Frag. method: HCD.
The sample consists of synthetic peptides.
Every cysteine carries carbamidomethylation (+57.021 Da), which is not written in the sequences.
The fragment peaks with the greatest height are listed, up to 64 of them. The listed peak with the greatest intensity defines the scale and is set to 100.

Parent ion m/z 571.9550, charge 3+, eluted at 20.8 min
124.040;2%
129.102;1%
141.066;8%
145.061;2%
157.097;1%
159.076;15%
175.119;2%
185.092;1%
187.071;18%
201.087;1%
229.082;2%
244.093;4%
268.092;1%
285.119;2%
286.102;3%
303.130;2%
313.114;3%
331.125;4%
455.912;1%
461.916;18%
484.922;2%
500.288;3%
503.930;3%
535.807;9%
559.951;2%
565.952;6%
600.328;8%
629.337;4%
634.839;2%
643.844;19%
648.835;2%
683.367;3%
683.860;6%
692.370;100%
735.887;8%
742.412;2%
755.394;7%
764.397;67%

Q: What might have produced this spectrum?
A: GEGSPSEATRLPTQGAR
Chance of being right: 99%

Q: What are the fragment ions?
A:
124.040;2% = n/a
129.102;1% = n/a
141.066;8% = n/a
145.061;2% = int GS
157.097;1% = int SP-28
159.076;15% = a2
175.119;2% = y1
185.092;1% = int SP
187.071;18% = b2
201.087;1% = int EA
229.082;2% = n/a
244.093;4% = b3
268.092;1% = n/a
285.119;2% = n/a
286.102;3% = n/a
303.130;2% = a4
313.114;3% = b4-18
331.125;4% = b4
455.912;1% = n/a
461.916;18% = n/a
484.922;2% = n/a
500.288;3% = y9^2
503.930;3% = n/a
535.807;9% = y10^2
559.951;2% = n/a
565.952;6% = precursor-18^3
600.328;8% = y11^2
629.337;4% = y6
634.839;2% = y12-18^2
643.844;19% = y12^2
648.835;2% = n/a
683.367;3% = y13-18^2
683.860;6% = y13-17^2
692.370;100% = y13^2
735.887;8% = y14^2
742.412;2% = n/a
755.394;7% = y15-18^2
764.397;67% = y15^2

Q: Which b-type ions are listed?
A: b2, b3 and b4.

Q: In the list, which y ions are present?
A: y1, y6, y9, y10, y11, y12, y13, y14 and y15.

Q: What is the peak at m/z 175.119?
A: The peak at m/z 175.119 is assigned to y1, which represents the last residue (R), charge 1+.